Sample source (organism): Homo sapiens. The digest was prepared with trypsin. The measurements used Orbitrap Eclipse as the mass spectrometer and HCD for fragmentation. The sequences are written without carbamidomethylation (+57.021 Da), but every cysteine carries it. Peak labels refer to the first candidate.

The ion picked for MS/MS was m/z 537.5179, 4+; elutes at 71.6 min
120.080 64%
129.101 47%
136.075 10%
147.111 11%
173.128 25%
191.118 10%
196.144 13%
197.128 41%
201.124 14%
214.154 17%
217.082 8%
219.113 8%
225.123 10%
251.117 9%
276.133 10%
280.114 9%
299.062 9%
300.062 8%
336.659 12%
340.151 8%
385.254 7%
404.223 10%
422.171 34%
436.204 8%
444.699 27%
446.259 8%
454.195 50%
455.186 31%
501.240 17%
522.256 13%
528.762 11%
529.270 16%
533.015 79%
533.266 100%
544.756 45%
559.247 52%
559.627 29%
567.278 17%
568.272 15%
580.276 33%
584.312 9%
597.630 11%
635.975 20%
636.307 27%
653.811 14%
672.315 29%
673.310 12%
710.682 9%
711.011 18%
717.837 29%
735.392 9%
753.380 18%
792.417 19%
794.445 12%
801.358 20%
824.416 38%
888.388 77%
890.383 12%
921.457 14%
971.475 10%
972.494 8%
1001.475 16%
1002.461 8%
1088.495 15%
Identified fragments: 147.111 y_1 +K; 422.171 y_3 +CD; 280.114 y_4²⁺ +H; 672.315 y_5 +L; 336.659 y_5²⁺; 801.358 y_6 +E; 888.388 y_7 +S; 444.699 y_7²⁺; 1001.475 y_8 +L; 501.240 y_8²⁺; 1088.495 y_9 +S; 544.756 y_9²⁺; 580.276 y_10²⁺ +A; 653.811 y_11²⁺ +F; 436.204 y_11³⁺; 717.837 y_13²⁺ +GA; 597.630 y_16³⁺ +DLK; 635.975 y_17³⁺ +D; 129.101 y_1-H2O; 225.123 b_2-NH3; 340.151 b_3-NH3; 454.195 b_4-H2O; 567.278 b_5-H2O; 753.380 b_7-NH3; 824.416 b_8-NH3; 971.475 b_9-NH3; 214.154 a_2; 533.015 parent-H2O⁴⁺; 533.266 parent-NH3⁴⁺; 173.128 int. SL-CO; 191.118 int. AF-CO; 201.124 int. SL; 217.082 int. SE; 219.113 int. AF; 276.133 int. GAF; 120.080 imm. F; 636.307 y_17³⁺ isotope
Likeliest peptide: QLDDLKGAFASLSELHCDK (firm, 99%)
Modifications: only the fixed ones | Elemental formula: C92H147N25O32S | Error: +2.8 ppm | Explained intensity: 71% | Backbone bonds with an ion: 13 of 18 | Measured neutral mass: 2146.042 Da